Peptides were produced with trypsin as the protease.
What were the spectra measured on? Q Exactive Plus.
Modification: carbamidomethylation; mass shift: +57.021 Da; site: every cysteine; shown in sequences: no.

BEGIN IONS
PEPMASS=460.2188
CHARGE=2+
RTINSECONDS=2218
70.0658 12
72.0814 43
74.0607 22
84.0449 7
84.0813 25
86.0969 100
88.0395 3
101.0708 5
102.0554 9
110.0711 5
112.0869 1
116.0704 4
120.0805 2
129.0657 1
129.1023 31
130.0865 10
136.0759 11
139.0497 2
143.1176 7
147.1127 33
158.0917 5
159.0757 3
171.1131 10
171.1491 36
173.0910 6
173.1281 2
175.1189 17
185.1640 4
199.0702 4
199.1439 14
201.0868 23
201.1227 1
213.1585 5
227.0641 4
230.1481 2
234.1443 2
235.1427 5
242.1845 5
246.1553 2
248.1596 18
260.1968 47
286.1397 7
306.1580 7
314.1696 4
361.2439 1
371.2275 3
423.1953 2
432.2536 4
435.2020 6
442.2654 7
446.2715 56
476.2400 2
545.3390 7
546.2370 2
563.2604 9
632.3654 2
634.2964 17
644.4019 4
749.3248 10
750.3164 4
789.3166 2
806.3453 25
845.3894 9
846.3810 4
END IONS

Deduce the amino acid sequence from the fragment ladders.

Neutral mass 918.423 Da (precursor m/z 460.2188, 2+).

y ions, from the C-terminus, starting at water plus a proton (19.018):
y1 175.1189: +156.1011 = R
y2 306.1580: +131.0391 = M
y3 435.2020: +129.0440 = E
y4 563.2604: +128.0584 = Q
y5 634.2964: +71.0360 = A
y6 749.3248: +115.0284 = D
y7 806.3453: +57.0205 = G
Step from the last y ion to MH+: 113.09 = L/I

b series, reading in from the N-terminus, initial value a proton (1.007):
b2 171.1131: +170.1058 = perhaps A + V, or G + L/I (order unknown)
b3 286.1397: +115.0266 = D

The match is the peptide LGDAQEMR. Its calculated mass is 918.423 Da. Note that the steps do not separate L from I.

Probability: 99%
Fragment annotation: imm. L/I (86.0969) | y7 (806.3453) | y1 (175.1189) | y5 (634.2964) | y6 (749.3248) | b2 (171.1131) | y4 (563.2604) | imm. E (102.0554) | imm. E-H2O (84.0449) | a2 (143.1176) | b3 (286.1397) | y2 (306.1580) | y3 (435.2020) | y1-NH3 (158.0917) | imm. Q (101.0708) | imm. D (88.0395) | y7-NH3 (789.3166) | y4-NH3 (546.2370) | imm. R-NH3 (112.0869)